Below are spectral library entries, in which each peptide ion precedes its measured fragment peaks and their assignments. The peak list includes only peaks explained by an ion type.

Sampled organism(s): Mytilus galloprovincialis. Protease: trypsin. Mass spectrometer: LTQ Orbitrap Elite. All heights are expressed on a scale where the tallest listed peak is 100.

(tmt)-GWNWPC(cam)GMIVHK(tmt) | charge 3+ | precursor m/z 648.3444
104.053=6 <M immonium>
110.071=28 <H immonium>
159.092=55 <W immonium>
230.096=6 <int(PC(cam)-CO)>
230.170=61 <cleaved tag>
258.091=6 <int(PC(cam))>
287.192=11 <b1+>
315.113=13 <int(PC(cam)G)>
376.276=60 <y1+>
473.270=14 <b2+>
513.335=64 <y2+>
559.318=14 <a3+>
587.314=100 <b3+>
612.403=42 <y3+>
725.487=9 <y4+>
745.398=47 <a4+>
773.394=73 <b4+>
913.544=8 <y6+>
1030.482=7 <b6+>
1059.504=7 <a7+>
1073.578=9 <y7+>
1087.495=30 <b7+>
1190.536=12 <a8+>
1218.529=17 <b8+>
Conf.: confident, 99%

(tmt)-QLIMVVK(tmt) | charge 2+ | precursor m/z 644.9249
230.170=100 <cleaved tag>
330.234=21 <a1+>
358.229=42 <b1+>
376.275=38 <y1+>
443.317=14 <a2+>
471.313=27 <b2+>
475.345=24 <y2+>
574.411=19 <y3+>
584.398=52 <b3+>
705.447=21 <y4+>
715.435=45 <b4+>
814.504=24 <b5+>
818.535=21 <y5+>
913.560=16 <b6+>
931.613=13 <y6+>
Conf.: confident, 99%

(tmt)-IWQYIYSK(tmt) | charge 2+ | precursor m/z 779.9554
136.075=6 <Y immonium>
159.092=8 <W immonium>
230.170=100 <cleaved tag>
315.145=11 <int(WQ)>
315.259=22 <a1+>
343.254=40 <b1+>
376.275=18 <y1+>
463.307=17 <y2+>
529.333=15 <b2+>
626.369=32 <y3+>
629.395=6 <a3+>
657.390=21 <b3+>
739.456=20 <y4+>
792.455=18 <a4+>
820.453=41 <b4+>
902.516=21 <y5+>
905.547=7 <a5+>
933.543=11 <b5+>
1030.574=21 <y6+>
1216.654=26 <y7+>
Conf.: confident, 99%

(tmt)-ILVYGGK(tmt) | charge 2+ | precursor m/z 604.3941
136.076=5 <Y immonium>
230.170=100 <cleaved tag>
315.259=37 <a1+>
343.254=54 <b1+>
376.275=9 <y1+>
428.343=7 <a2+>
433.296=11 <y2+>
456.338=50 <b2+>
490.318=33 <y3+>
527.412=8 <a3+>
555.405=32 <b3+>
653.381=61 <y4+>
718.469=7 <b4+>
752.451=36 <y5+>
865.534=50 <y6+>
Conf.: confident, 99%

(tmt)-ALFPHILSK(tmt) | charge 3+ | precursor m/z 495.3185
110.071=13 <H immonium>
120.081=11 <F immonium>
230.171=14 <cleaved tag>
301.210=5 <b1+>
376.278=5 <y1+>
414.293=34 <b2+>
463.309=19 <y2+>
533.368=9 <a3+>
561.362=100 <b3+>
576.394=31 <y3+>
658.410=4 <b4+>
689.477=12 <y4+>
Conf.: confident, 99%

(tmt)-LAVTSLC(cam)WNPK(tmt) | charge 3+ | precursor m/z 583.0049
133.043=16 <C(cam) immonium>
159.091=72 <W immonium>
230.170=49 <cleaved tag>
343.255=14 <b1+>
376.275=35 <y1+>
414.291=29 <b2+>
473.328=100 <y2+>
485.367=6 <a3+>
513.360=25 <b3+>
587.371=13 <y3+>
596.396=5 <b4-H2O+>
614.408=24 <b4+>
673.445=9 <a5+>
683.428=43 <b5-H2O+>
701.439=61 <b5+>
773.449=7 <y4+>
786.529=13 <a6+>
796.516=8 <b6-H2O+>
814.522=33 <b6+>
946.558=20 <a7+>
974.552=25 <b7+>
Conf.: confident, 99%